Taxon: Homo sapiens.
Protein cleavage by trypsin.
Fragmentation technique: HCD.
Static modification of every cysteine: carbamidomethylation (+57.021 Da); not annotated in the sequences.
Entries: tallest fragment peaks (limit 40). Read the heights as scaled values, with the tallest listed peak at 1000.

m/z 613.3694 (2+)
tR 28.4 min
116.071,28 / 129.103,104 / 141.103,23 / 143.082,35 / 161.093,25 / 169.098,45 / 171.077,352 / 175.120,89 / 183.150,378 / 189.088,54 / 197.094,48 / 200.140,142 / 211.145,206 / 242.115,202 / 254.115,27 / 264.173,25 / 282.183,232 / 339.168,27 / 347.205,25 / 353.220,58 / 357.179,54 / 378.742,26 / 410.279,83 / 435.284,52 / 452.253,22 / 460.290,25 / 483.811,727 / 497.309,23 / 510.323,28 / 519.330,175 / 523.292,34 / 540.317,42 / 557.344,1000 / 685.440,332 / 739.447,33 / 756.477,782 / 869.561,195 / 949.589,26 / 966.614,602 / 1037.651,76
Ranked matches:
1. STAPIAKPLATR | secure
Monoisotopic mass: 1224.7190 Da
Bond coverage: 9 of 11
Protein: Polycomb protein SUZ12 (SUZ12, Q15022)
Protein positions: 369-380
Species: Homo sapiens
Annotated peaks:
| m/z | ion |
|---|---|
| 141.103 | internal-AP-CO |
| 161.093 | a2 |
| 169.098 | internal-AP |
| 171.077 | b2-H2O |
| 175.120 | y1 |
| 183.150 | internal-PI-CO |
| 189.088 | b2 |
| 200.140 | internal-AK |
| 211.145 | internal-PI |
| 242.115 | b3-H2O |
| 282.183 | internal-API |
| 339.168 | b4-H2O |
| 347.205 | y3 |
| 353.220 | internal-APIA |
| 357.179 | b4 |
| 378.742 | y7++ |
| 410.279 | internal-PIAK |
| 435.284 | y8++ |
| 452.253 | b5-H2O |
| 460.290 | y4 |
| 483.811 | y9++ |
| 510.323 | y10-H2O++ |
| 519.330 | y10++ |
| 523.292 | b6-H2O |
| 540.317 | y5-NH3 |
| 557.344 | y5 |
| 685.440 | y6 |
| 739.447 | y7-NH3 |
| 756.477 | y7 |
| 869.561 | y8 |
| 949.589 | y9-NH3 |
| 966.614 | y9 |
| 1037.651 | y10 |